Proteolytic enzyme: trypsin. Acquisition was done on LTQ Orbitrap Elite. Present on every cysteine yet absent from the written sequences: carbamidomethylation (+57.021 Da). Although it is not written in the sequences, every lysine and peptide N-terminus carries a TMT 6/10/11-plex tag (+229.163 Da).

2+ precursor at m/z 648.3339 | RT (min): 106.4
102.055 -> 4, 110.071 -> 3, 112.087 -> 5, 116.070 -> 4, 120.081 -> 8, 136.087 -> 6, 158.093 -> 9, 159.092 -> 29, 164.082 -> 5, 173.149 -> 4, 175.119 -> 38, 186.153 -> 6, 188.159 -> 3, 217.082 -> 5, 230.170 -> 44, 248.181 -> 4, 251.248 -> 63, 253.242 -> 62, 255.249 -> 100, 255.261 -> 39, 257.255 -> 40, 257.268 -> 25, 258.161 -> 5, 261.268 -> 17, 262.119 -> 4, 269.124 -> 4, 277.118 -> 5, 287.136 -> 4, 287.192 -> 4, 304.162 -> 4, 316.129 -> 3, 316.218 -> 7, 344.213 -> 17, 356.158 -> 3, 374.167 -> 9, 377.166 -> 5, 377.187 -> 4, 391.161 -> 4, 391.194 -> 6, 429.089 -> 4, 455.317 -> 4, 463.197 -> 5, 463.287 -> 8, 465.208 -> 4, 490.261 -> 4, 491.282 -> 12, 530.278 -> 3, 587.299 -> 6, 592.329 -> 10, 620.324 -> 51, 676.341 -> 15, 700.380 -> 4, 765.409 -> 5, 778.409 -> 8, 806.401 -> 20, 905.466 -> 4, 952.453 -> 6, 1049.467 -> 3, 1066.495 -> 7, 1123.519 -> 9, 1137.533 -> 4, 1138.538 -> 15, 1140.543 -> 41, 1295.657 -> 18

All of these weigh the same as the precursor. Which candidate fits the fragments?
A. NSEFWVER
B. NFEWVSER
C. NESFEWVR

Answer: B
Matching the b and y ions to the spectrum gives 4 for A, 11 for B and 3 for C.

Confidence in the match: very strong
Peak identities: 102.055 (imm E), 112.087 (imm R-17), 120.081 (imm F), 158.093 (y1-17), 159.092 (imm W), 175.119 (y1), 230.170 (tag ion), 287.136 (y2-17), 304.162 (y2), 316.218 (a1), 344.213 (b1), 374.167 (y3-17), 391.194 (y3), 463.197 (int FEW), 463.287 (a2), 490.261 (y4), 491.282 (b2), 592.329 (a3), 620.324 (b3), 676.341 (y5), 778.409 (a4), 806.401 (b4), 905.466 (b5), 952.453 (y7), 1295.657 (precursor)